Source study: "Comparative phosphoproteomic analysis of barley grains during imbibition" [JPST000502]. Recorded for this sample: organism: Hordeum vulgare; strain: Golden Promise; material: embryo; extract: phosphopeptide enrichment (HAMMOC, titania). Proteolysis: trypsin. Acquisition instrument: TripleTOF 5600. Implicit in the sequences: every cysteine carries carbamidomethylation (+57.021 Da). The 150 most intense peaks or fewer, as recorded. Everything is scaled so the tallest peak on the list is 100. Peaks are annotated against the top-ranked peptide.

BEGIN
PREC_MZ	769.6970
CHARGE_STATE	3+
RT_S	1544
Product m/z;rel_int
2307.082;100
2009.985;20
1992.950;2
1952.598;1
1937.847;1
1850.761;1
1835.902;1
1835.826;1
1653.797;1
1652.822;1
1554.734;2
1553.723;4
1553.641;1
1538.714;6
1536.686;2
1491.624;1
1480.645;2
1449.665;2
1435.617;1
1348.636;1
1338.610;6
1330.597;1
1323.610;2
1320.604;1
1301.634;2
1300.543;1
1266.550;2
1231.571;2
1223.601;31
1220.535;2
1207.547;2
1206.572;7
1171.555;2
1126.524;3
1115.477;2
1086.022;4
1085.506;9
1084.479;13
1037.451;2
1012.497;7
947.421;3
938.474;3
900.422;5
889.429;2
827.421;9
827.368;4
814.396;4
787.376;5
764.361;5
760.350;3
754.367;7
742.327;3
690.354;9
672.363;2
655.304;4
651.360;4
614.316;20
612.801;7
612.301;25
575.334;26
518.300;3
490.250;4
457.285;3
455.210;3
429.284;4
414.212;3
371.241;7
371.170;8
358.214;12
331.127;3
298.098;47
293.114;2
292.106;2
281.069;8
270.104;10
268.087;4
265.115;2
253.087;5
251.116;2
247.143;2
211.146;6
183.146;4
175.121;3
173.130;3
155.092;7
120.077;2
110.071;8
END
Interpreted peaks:
* 175.121 = y1+ +R
* 371.241 = y3+ +PV
* 518.300 = y4+ +F
* 575.334 = y5+ +G
* 690.354 = y6+ +D
* 827.421 = y7+ +H
* 414.212 = y7++
* 1012.497 = y9+ +GQ
* 1126.524 = y10+ +N
* 1223.601 = y11+ +P
* 612.301 = y11++
* 1338.610 = y12+ +D
* 1553.723 = y14+ +SQ
* 900.422 = y16++ +FV
* 2009.985 = y18+ +PL
* 1085.506 = y19++ +C
* 298.098 = b2+ +HC
* 655.304 = b5+ +PLF
* 754.367 = b6+ +V
* 1084.479 = b9+ +SQD
* 1480.645 = b13+
* 1206.572 = y11-NH3+
* 1320.604 = y12-H2O+
* 1449.665 = y13-NH3+
* 1536.686 = y14-NH3+
* 1992.950 = y18-NH3+
* 270.104 = a2+
* 2307.082 = prec+
* 211.146 = int(PL)
* 247.143 = int(FV)
* 331.127 = int(SQD)
* 358.214 = int(PLF)
* 110.071 = imm(H)
* 612.801 = y11++ M+1
* 1554.734 = y14+ M+1
Likeliest peptide: HCPLFVSQDPNGQHDGFPVR (confidence 0.99)
Modifications: only the fixed ones; Matched intensity: 71%; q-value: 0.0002; Order not shown by the fragments: P3-L4, S7-Q8, G12-Q13, P18-V19